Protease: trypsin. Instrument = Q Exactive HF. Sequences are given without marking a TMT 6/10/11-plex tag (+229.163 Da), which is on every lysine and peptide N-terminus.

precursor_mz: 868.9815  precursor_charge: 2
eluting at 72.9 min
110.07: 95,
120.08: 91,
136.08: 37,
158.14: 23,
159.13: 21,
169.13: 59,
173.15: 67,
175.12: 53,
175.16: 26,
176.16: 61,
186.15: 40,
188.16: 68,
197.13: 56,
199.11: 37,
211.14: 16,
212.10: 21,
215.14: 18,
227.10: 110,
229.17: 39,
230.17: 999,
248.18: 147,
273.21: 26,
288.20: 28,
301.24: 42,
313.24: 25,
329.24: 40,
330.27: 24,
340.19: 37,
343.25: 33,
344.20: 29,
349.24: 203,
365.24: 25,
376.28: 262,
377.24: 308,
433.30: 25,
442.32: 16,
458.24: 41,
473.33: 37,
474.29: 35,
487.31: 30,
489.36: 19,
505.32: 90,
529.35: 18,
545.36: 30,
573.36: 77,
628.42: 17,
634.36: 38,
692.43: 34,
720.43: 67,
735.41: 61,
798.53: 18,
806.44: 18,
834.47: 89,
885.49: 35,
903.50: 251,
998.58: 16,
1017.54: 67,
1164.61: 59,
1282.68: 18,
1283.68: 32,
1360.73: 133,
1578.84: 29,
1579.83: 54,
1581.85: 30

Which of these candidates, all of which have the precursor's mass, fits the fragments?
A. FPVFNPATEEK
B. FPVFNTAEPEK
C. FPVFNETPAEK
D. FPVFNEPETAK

Answer: A
Matched b and y ion counts: 14 for A, 11 for B, 11 for C and 10 for D.

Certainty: 0.99
Labelled peaks:
120.08  immonium F
169.13  PV-28 internal
197.13  PV internal
212.10  NP internal
230.17  cleaved tag
344.20  PVF internal
349.24  a1
376.28  y1
377.24  b1
458.24  PVFN internal
474.29  b2
487.31  y2-18
505.32  y2
545.36  a3
573.36  b3
634.36  y3
692.43  a4
720.43  b4
735.41  y4
806.44  y5
834.47  b5
885.49  y6-18
903.50  y6
1017.54  y7
1164.61  y8
1360.73  y10